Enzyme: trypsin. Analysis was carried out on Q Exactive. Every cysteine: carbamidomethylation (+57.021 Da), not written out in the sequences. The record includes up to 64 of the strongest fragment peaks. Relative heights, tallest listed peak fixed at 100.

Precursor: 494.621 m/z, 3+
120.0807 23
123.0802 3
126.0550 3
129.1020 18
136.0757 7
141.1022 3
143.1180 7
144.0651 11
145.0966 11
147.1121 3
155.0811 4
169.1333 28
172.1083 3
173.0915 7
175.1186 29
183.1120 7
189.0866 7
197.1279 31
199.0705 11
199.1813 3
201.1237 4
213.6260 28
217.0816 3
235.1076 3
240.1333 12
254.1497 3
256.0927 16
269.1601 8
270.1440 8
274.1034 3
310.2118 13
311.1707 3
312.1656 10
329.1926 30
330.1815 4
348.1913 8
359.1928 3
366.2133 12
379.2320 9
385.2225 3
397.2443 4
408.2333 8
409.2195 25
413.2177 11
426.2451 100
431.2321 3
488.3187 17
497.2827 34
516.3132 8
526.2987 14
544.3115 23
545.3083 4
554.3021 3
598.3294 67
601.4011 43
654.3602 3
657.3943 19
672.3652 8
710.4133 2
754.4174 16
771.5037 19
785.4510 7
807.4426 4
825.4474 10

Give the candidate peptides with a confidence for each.
PVISFIAGVTAPPGR (high)

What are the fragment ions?
175.1186 [y1] | 329.1926 [y3] | 426.2451 [y4] | 213.6260 [y4++] | 497.2827 [y5] | 598.3294 [y6] | 754.4174 [y8] | 197.1279 [b2] | 310.2118 [b3] | 397.2443 [b4] | 544.3115 [b5] | 657.3943 [b6] | 785.4510 [b8] | 312.1656 [y3-NH3] | 408.2333 [y4-H2O] | 409.2195 [y4-NH3] | 807.4426 [y9-H2O] | 379.2320 [b4-H2O] | 526.2987 [b5-H2O] | 169.1333 [a2] | 516.3132 [a5] | 145.0966 [int TA-CO] | 155.0811 [int PG] | 173.0915 [int TA] | 183.1120 [int IS-H2O] | 201.1237 [int IS] | 235.1076 [int SF] | 270.1440 [int TAP] | 330.1815 [int ISF-H2O] | 348.1913 [int ISF] | 120.0807 [imm(F)]